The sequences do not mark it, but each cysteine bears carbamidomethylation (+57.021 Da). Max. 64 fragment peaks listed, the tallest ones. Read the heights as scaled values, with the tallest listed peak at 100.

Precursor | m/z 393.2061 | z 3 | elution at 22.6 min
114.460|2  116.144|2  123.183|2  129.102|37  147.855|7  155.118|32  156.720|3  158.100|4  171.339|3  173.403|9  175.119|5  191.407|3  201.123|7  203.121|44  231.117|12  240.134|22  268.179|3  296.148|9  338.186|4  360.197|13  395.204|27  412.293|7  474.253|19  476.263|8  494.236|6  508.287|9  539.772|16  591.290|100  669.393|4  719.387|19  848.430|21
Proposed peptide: VMVEKPFGRD (confident, 99%)
PTMs: none | Monoisotopic mass: 1176.5961 Da | Intensity explained: 56% | Bonds covered: 6 of 9 | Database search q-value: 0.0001 | Precursor neutral mass: 1176.596 Da | Stretches of unproven order: F7-D10
Ions assigned: 494.236 [y4], 591.290 [y5], 296.148 [y5²⁺], 719.387 [y6], 360.197 [y6²⁺], 848.430 [y7], 474.253 [y8²⁺], 539.772 [y9²⁺], 231.117 [b2], 203.121 [a2]

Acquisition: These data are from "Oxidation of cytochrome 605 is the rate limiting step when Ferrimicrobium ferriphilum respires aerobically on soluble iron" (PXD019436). The material is from Ferrimicrobium acidiphilum DSM 19497. Experimental condition: strain: DSM 19497; material: cells. The sample was digested using trypsin. Which instrument and fragmentation? Orbitrap Fusion and HCD.